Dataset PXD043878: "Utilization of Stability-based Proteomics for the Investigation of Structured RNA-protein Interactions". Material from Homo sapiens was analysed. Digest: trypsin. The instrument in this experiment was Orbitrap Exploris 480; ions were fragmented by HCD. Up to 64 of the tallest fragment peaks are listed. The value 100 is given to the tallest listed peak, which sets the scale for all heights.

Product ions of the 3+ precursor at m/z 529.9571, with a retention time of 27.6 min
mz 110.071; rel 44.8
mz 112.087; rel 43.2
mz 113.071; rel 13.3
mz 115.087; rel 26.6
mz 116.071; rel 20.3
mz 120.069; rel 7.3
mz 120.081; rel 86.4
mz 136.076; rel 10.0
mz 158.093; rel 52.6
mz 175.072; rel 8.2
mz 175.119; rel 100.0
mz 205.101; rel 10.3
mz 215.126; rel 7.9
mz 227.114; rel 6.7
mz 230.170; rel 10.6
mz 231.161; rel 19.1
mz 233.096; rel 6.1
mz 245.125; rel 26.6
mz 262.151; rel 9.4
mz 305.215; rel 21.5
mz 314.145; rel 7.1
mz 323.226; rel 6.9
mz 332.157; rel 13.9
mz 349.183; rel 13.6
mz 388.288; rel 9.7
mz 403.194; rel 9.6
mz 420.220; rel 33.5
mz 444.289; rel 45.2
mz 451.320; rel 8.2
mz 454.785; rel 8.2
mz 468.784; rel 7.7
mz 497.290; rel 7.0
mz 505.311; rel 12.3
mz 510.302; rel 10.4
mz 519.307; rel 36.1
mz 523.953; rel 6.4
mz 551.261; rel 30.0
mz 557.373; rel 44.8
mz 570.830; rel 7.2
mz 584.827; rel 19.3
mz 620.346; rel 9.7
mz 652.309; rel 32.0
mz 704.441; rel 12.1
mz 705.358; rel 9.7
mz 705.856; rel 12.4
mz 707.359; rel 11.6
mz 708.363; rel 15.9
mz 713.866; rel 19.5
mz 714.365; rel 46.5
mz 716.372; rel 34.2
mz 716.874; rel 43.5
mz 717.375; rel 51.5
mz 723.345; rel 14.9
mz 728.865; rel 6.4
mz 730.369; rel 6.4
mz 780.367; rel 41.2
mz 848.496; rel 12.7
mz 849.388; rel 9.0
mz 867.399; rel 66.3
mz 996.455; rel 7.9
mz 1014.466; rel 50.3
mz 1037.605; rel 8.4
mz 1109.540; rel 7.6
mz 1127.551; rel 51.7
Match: [TMTpro]-RLFSGATMASSR
P(correct): 99%
Mods: a TMTpro tag on the N-terminus; Error: -1.8 ppm; Explained intensity: 64%; Backbone bonds with an ion: 11 of 11; Taxon: Homo sapiens; Precursor neutral mass: 1586.849 Da; Order not fixed by the main ion series: none
Fragment annotation: imm. R-NH3 112.087, imm. F 120.081, y1-NH3 158.093, internal SS 175.072, y1 175.119, internal TM-CO 205.101, b1^2 231.161, internal TM 233.096, y2-NH3 245.125, y2 262.151, whole tag 305.215, y3-NH3 332.157, y3 349.183, y4-NH3 403.194, y4 420.220, b6^2 468.784, b7-H2O^2 510.302, b7^2 519.307, p-H2O^3 523.953, y5 551.261, b2-NH3 557.373, b8^2 584.827, b9^2 620.346, y6 652.309, b3-NH3 704.441, y7 723.345, y8 780.367, b5-NH3 848.496, y9-H2O 849.388, y9 867.399, y10-H2O 996.455, y10 1014.466, b7 1037.605, y11-H2O 1109.540, y11 1127.551